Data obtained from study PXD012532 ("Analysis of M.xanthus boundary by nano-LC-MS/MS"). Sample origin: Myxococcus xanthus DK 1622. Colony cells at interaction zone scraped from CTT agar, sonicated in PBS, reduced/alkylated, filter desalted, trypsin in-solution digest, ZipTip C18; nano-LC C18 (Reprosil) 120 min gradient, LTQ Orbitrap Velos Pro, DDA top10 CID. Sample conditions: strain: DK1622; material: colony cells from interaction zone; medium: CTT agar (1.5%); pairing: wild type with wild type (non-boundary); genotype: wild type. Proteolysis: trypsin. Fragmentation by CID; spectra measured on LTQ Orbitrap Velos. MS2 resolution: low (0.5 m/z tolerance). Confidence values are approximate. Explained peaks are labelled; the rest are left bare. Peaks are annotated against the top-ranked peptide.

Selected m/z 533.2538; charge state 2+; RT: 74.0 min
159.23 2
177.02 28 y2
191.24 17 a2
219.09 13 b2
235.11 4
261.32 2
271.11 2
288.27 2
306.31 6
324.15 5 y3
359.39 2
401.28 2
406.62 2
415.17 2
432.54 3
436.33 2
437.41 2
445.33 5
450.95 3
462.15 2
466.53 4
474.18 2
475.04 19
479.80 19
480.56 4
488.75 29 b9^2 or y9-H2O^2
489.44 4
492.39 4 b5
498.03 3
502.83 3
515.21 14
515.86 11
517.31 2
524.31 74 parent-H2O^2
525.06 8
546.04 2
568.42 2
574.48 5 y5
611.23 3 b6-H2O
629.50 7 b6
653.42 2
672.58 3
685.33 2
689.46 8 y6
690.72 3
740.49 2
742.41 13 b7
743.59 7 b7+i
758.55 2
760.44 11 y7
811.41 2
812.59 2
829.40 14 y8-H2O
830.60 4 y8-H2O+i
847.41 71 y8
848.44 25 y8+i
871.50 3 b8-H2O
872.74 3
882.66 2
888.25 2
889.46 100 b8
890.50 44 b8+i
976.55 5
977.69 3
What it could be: {"AFSADHLFSA": "99%"}
Modified residues: none
Error: +0.3 ppm
From protein: Transporter (MXAN_6976, Q1CWY2)
Residues the ladder does not order: A1-F2, S9-A10